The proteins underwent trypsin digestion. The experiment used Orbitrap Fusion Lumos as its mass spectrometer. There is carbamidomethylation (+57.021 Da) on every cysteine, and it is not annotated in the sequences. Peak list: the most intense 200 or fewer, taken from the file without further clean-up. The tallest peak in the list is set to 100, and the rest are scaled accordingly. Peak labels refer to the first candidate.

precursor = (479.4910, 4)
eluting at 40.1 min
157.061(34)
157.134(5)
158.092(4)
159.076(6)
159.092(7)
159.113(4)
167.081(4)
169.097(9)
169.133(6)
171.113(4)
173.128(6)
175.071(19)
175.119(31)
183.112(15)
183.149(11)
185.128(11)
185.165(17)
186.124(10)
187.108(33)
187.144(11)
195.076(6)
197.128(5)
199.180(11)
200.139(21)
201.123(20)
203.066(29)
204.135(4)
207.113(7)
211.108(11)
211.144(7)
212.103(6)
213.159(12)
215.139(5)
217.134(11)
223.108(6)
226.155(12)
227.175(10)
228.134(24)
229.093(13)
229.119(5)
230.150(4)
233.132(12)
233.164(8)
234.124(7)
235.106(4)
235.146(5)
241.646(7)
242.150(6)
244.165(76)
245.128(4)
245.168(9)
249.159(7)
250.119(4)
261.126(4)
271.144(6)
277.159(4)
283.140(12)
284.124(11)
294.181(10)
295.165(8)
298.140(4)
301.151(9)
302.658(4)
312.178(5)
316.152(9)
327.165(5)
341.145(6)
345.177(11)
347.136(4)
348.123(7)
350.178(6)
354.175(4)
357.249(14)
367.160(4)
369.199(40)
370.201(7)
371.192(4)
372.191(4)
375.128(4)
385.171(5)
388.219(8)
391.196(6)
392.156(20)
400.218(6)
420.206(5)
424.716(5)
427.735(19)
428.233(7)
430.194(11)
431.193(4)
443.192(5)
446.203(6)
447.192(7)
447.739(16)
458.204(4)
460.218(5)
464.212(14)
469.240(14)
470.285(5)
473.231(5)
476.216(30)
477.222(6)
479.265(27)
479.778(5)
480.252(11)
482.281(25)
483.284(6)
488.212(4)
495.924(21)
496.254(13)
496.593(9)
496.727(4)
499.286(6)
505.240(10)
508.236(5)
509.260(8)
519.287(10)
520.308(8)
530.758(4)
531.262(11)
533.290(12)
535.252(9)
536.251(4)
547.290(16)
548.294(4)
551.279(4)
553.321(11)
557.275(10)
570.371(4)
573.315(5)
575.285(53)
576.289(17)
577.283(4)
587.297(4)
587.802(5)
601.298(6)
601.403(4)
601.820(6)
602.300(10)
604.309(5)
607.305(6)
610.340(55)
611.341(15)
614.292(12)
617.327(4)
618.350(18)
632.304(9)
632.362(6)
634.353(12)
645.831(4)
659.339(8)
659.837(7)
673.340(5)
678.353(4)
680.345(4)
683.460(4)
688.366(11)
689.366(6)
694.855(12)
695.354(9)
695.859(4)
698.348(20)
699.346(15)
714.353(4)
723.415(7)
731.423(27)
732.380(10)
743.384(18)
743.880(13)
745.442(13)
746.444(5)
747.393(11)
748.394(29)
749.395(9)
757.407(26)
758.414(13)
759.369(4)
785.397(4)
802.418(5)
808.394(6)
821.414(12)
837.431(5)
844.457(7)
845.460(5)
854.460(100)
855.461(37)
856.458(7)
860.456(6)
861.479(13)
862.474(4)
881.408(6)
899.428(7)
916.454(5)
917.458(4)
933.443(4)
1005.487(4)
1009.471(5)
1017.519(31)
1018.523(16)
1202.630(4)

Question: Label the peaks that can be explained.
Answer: 158.09: y1-NH3+, 175.07: a2+, 175.12: y1+, 203.07: b2+, 233.13: y4-NH3++, 241.65: y4++, 242.15: int GAL, 283.14: int NPA, 284.12: int PAD, 298.14: b3-H2O+, 301.15: int DGK, 312.18: y2+, 316.15: b3+, 341.15: int PADG, 369.20: y3+, 370.20: y3+ M+1, 372.19: int ADGK, 427.74: y8++, 428.23: y8++ M+1, 430.19: b4+, 464.21: int DGKY, 469.24: int PADGK, 482.28: y4+, 483.28: y4+ M+1, 495.92: y14+++, 496.25: y14+++ M+1, 496.59: y14+++ M+2, 509.26: y9++, 553.32: y5+, 573.32: y10++, 601.82: y11++, 610.34: y6+, 611.34: y6+ M+1, 632.30: int PADGKY, 659.34: y12++, 659.84: y12++ M+1, 694.86: y13++, 695.35: y13++ M+1, 695.86: y13++ M+2, 743.38: y14++, 743.88: y14++ M+1, 757.41: y7+, 758.41: y7+ M+1, 837.43: y8-NH3+, 854.46: y8+, 855.46: y8+ M+1, 856.46: y8+ M+2, 881.41: b9-NH3+, 1017.52: y9+, 1018.52: y9+ M+1, 1202.63: y11+

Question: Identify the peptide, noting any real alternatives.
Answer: SDLNPADGKYPFGALGHR, 99%

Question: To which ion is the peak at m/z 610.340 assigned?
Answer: m/z 610.340 is y6+: the last 6 residues (GALGHR), charge 1+.

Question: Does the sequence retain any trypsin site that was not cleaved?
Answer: 1 left uncut: after K9.